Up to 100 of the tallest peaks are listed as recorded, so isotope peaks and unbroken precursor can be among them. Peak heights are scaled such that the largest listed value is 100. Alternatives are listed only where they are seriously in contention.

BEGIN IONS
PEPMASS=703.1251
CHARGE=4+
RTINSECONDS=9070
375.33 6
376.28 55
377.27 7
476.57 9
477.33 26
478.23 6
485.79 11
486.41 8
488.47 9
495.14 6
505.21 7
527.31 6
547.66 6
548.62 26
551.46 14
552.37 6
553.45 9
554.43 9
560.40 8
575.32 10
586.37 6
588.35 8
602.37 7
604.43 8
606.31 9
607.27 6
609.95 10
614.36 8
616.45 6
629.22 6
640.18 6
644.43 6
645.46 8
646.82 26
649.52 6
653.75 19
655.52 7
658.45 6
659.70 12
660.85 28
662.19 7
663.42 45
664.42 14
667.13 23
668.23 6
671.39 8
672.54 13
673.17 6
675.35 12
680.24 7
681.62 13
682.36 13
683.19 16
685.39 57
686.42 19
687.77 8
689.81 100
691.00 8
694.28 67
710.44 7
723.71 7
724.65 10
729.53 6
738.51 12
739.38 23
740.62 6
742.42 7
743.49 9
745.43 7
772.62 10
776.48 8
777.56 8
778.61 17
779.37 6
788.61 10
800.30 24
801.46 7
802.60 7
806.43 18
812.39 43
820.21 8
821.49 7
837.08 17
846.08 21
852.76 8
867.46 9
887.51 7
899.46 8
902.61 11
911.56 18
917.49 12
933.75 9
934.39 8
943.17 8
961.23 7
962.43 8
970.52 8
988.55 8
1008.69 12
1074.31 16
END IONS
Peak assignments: y_1 376.28, y_2 477.33, y_3 606.31, y_4 663.42, y_5 776.48, y_8++ 553.45, y_12++ 788.61, y_13++ 846.08, y_14++ 911.56, b_3 527.31, b_4 614.36, b_5 743.49, b_7 887.51, b_8 988.55, b_11++ 682.36, b_15++ 917.49, b_18++ 1074.31, y_3-H2O 588.35, b_8-H2O 970.52, y_1 isotope 377.27, y_2 isotope 478.23, y_4 isotope 664.42
Best hit: [TMT6plex]-LLASEGSTMDEIDLESILGETK[TMT6plex], 0.99
PTMs: a TMT 6/10/11-plex tag on the N-terminus and a TMT 6/10/11-plex tag on K22; Chemical formula: C115[13C]8H207N25[15N]2O44S; Mass error: -0.3 ppm; Share of listed intensity explained: 24%; Cleavages seen: 15 of 21; Neutral mass: 2808.471 Da

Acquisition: Sample from Homo sapiens. Peptides were produced with trypsin as the protease. Acquisition: CID on Orbitrap Fusion Lumos. Fragment masses are of low resolution, good to about 0.5 m/z.